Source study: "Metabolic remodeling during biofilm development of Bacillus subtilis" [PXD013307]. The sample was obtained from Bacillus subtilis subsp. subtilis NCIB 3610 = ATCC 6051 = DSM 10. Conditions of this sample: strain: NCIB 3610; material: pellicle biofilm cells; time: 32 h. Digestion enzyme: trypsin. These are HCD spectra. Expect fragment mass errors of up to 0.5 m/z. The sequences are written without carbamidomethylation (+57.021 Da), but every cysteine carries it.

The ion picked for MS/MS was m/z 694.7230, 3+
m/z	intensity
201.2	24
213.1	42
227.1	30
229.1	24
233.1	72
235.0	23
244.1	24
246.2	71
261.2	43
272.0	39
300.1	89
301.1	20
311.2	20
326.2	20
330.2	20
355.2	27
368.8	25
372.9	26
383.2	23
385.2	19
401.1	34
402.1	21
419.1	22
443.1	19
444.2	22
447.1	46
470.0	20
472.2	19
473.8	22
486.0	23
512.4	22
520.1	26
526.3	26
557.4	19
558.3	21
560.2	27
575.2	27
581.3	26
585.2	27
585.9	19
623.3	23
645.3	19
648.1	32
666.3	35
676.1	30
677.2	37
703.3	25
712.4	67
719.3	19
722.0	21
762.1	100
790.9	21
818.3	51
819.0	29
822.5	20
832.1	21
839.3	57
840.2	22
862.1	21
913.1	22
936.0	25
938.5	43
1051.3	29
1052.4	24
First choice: ADLFIVETAALVHDLIDVK
Chance of being right: 99%
Mods: none; Theoretical neutral mass: 2081.1409 Da; Precursor mass error: +3.0 ppm; Intensity explained: 34%; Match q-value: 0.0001; Protein's organism: Bacillus subtilis; Order not fixed by the main ion series: A1-L3, T8-A10, H13-D17, V18-K19
Matched peaks: 246.2 y2 | 839.3 y7 | 938.5 y8 | 526.3 y9²⁺ | 648.1 y12²⁺ | 712.4 y13²⁺ | 762.1 y14²⁺ | 818.3 y15²⁺ | 300.1 b3 | 447.1 b4 | 560.2 b5 | 272.0 a3 | 840.2 y7 13C